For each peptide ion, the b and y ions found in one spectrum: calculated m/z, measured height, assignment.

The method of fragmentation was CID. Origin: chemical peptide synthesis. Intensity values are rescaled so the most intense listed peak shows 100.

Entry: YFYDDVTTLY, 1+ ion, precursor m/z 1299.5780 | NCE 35
396.213 [1%] = y3
474.202 [1%] = b3
497.261 [1%] = y4
589.229 [4%] = b4
596.329 [1%] = y5
704.256 [5%] = b5
711.356 [1%] = y6
803.325 [16%] = b6
826.383 [1%] = y7
904.372 [9%] = b7
989.446 [2%] = y8
1005.420 [20%] = b8
1118.504 [100%] = b9
1136.515 [1%] = y9

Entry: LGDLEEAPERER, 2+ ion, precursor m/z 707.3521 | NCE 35
286.140 [6%] = b3
304.162 [4%] = y2
379.201 [12%] = y6^2+
399.224 [2%] = b4
443.723 [16%] = y7^2+
460.263 [10%] = y3
508.244 [3%] = y8^2+
528.266 [3%] = b5
555.775 [3%] = b10^2+
564.786 [100%] = y9^2+
620.296 [1%] = b11^2+
622.299 [11%] = y10^2+
650.810 [8%] = y11^2+
657.309 [7%] = b6
686.358 [14%] = y5
728.346 [3%] = b7
757.395 [16%] = y6
825.399 [2%] = b8
886.438 [3%] = y7
954.441 [7%] = b9
1015.480 [2%] = y8
1110.543 [3%] = b10
1128.564 [1%] = y9
1239.585 [19%] = b11
1243.591 [1%] = y10
1300.613 [1%] = y11

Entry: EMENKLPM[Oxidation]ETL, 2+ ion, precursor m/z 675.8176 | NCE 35
233.150 [13%] = y2
261.090 [3%] = b2
362.192 [5%] = y3
373.181 [1%] = b6^2+
390.133 [3%] = b3
424.233 [2%] = y7^2+
481.255 [1%] = y8^2+
495.225 [2%] = b8^2+
504.176 [5%] = b4
509.228 [4%] = y4
559.746 [19%] = b9^2+
606.280 [100%] = y5
610.270 [43%] = b10^2+
632.271 [26%] = b5
719.364 [30%] = y6
745.355 [40%] = b6
842.408 [3%] = b7
847.459 [7%] = y7
961.502 [10%] = y8
989.443 [12%] = b8
1090.545 [7%] = y9
1118.486 [18%] = b9
1219.533 [1%] = b10
1221.585 [1%] = y10

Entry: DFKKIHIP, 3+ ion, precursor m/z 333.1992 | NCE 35
116.071 [14%] = y1
183.610 [1%] = y3^2+
196.102 [1%] = b3^2+
229.155 [3%] = y2
240.152 [1%] = y4^2+
260.150 [1%] = b4^2+
263.103 [2%] = b2
304.200 [1%] = y5^2+
366.214 [1%] = y3
368.247 [4%] = y6^2+
385.221 [16%] = b6^2+
391.198 [1%] = b3
441.763 [100%] = b7^2+
441.782 [100%] = y7^2+
479.298 [1%] = y4
519.293 [1%] = b4
607.393 [1%] = y5
632.377 [1%] = b5
735.488 [1%] = y6
769.436 [1%] = b6